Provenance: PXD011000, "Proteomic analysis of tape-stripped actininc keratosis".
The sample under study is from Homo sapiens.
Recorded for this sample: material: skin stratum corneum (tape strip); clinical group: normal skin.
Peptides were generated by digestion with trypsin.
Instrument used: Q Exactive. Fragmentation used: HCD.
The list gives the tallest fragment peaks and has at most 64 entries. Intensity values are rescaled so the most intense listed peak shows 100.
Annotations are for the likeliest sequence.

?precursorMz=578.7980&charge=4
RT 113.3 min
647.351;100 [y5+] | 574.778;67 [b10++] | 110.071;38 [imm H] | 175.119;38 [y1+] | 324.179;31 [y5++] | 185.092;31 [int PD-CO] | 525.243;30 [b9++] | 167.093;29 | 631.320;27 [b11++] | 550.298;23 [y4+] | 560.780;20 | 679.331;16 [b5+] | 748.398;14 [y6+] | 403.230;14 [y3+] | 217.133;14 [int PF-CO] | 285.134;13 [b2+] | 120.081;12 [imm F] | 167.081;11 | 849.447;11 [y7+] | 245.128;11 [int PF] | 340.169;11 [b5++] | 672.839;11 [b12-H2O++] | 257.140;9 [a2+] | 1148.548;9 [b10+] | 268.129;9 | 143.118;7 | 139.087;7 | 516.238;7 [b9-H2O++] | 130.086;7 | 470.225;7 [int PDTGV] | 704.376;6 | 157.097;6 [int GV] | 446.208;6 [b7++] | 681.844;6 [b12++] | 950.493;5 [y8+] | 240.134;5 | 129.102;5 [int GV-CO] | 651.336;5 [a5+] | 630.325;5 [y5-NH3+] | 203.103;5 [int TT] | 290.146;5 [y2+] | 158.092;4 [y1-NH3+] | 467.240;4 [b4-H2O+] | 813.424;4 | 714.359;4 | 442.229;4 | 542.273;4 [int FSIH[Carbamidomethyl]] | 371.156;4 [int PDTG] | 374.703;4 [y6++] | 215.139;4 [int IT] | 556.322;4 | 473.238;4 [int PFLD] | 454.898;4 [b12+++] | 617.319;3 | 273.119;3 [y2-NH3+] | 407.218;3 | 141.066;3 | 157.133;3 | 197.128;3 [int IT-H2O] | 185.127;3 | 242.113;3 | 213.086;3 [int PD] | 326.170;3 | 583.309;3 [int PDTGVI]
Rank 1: HFSIH[Carbamidomethyl]PDTGVITTTTPFLDR [likely, 70%]
Observed mass: 2311.163 Da